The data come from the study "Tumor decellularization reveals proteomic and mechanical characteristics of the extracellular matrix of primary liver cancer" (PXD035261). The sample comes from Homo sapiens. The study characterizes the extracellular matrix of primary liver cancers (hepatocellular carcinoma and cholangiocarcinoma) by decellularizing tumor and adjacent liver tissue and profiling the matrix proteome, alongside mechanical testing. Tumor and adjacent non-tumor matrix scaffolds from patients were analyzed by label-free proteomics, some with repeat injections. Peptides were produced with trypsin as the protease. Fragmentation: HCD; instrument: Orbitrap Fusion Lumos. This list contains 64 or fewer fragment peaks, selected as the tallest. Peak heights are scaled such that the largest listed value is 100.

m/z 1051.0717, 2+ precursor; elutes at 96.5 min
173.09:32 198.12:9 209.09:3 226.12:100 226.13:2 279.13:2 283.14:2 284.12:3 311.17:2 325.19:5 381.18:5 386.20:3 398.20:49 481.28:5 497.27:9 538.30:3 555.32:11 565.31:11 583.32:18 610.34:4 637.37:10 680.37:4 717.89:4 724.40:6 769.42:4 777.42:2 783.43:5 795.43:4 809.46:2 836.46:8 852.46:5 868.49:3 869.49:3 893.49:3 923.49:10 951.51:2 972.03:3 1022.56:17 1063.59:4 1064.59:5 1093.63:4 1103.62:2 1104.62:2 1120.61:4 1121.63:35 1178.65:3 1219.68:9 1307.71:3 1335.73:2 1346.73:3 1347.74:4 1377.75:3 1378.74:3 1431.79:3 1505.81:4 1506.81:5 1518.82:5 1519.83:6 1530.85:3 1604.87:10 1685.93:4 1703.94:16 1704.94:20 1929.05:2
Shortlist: {"AGAGLGGVPGVGGLGVSAGAVVPQPG": "99%"}
Mods: none
Theoretical neutral mass: 2100.1328 Da
Error: -1.9 ppm
Share of listed intensity explained: 72%
Cleavages seen: 13 of 25
From protein: Elastin (ELN, P15502)
Taxon: Homo sapiens
Ion assignments:
226.12	int PQ
398.20	y4
173.09	y2
1704.94	b22 isotope
583.32	b8
1703.94	b22
555.32	a8
565.31	b8-H2O
1604.87	b21
1219.68	b16
198.12	int PQ-CO
497.27	y5
836.46	b11
724.40	y8
1519.83	y18 isotope
381.18	y4-NH3
481.28	int PGVGGL
1518.82	y18
325.19	int VPQ
1064.59	b14 isotope
1506.81	b20 isotope
1063.59	b14
1505.81	b20
1347.74	y16-H2O isotope
795.43	y9
1120.61	b15
1685.93	b22-H2O
680.37	b9
1346.73	y16-H2O
284.12	y3-NH3
893.49	b12
1377.75	b18
311.17	int GGVP
1929.05	b24
283.14	y3-H2O